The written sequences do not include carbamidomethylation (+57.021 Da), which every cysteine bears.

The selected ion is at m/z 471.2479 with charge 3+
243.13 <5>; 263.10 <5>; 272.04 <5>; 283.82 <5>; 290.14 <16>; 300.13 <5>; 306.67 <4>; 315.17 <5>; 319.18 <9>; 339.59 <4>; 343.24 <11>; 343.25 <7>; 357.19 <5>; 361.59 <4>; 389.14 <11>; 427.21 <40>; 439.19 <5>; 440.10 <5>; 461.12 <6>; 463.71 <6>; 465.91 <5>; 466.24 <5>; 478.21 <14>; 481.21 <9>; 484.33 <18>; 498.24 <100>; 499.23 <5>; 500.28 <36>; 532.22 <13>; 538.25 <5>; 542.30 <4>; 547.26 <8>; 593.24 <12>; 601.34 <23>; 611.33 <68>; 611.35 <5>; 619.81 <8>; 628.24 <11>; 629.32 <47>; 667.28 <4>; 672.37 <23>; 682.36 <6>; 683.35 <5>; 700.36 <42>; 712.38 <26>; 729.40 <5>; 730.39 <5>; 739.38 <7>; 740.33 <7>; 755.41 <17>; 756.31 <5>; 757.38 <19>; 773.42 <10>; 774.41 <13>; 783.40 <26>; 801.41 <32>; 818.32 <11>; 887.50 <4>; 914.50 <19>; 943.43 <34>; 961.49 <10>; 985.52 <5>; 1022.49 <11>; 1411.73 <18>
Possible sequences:
#1 TRIEEATLAHDR	secure
Mods: none
Calculated monoisotopic mass: 1410.7215 Da
Protein match: MarR-family transcriptional regulator (CCNA_02474, A0A0H3C962)
Protein positions: 111-122
Peak assignments:
498.24 y4+
611.33 y5+
629.32 b5+
700.36 b6+
427.21 y3+
500.28 b4+
801.41 b7+
783.40 y7+
712.38 y6+
601.34 a5+
672.37 a6+
914.50 b8+
1411.73 precursor+
290.14 y2+
773.42 a7+
481.21 y4-NH3+
343.25 a3+
682.36 b6-H2O+
683.35 b6-NH3+
315.17 b5++
985.52 b9+

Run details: The sample material stems from Caulobacter vibrioides NA1000. Sample conditions: strain: NA1000; material: whole cells. Digestion protease: trypsin. Measured on timsTOF Pro.